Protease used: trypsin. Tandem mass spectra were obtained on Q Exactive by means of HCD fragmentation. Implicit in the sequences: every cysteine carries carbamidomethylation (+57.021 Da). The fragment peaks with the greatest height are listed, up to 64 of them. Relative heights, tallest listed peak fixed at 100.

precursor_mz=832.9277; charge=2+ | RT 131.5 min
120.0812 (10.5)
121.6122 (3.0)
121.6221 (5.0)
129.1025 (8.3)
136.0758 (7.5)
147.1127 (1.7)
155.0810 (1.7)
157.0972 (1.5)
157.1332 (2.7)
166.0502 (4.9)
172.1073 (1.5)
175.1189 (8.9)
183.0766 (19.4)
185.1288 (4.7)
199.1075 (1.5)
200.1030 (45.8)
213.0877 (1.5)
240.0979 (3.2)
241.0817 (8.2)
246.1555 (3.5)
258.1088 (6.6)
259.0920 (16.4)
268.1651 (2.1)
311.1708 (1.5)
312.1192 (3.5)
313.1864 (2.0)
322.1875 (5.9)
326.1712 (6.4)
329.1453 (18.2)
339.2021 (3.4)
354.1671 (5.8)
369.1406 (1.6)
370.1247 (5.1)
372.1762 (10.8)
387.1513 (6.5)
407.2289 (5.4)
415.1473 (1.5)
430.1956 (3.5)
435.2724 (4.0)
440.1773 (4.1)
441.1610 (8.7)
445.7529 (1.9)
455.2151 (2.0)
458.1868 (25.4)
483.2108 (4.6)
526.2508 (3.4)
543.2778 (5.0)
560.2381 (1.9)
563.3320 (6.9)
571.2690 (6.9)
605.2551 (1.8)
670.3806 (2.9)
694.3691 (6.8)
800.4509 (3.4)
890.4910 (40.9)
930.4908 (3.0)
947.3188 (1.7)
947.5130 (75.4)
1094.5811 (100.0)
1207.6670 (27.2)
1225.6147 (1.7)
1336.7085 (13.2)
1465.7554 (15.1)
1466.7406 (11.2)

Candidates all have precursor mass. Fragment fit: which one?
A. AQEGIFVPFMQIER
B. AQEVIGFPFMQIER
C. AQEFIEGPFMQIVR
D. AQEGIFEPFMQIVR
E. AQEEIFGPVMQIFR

E
Counting the matched b and y ions gives 5 for A, 5 for B, 8 for C, 7 for D and 16 for E.

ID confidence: 0.99
Peak labels:
| m/z | ion |
|---|---|
| 120.0812 | immonium F |
| 155.0810 | internal-GP |
| 172.1073 | a2 |
| 175.1189 | y1 |
| 183.0766 | b2-NH3 |
| 200.1030 | b2 |
| 240.0979 | internal-QE-H2O |
| 241.0817 | internal-EE-H2O |
| 258.1088 | internal-QE |
| 259.0920 | internal-EE |
| 312.1192 | b3-NH3 |
| 322.1875 | y2 |
| 329.1453 | b3 |
| 354.1671 | internal-EEI-H2O |
| 369.1406 | internal-QEE-H2O |
| 372.1762 | internal-EEI |
| 387.1513 | internal-QEE |
| 430.1956 | a4 |
| 435.2724 | y3 |
| 440.1773 | b4-H2O |
| 441.1610 | b4-NH3 |
| 445.7529 | y7++ |
| 458.1868 | b4 |
| 543.2778 | a5 |
| 563.3320 | y4 |
| 571.2690 | b5 |
| 694.3691 | y5 |
| 890.4910 | y7 |
| 930.4908 | y8-NH3 |
| 947.5130 | y8 |
| 1094.5811 | y9 |
| 1207.6670 | y10 |
| 1336.7085 | y11 |
| 1465.7554 | y12 |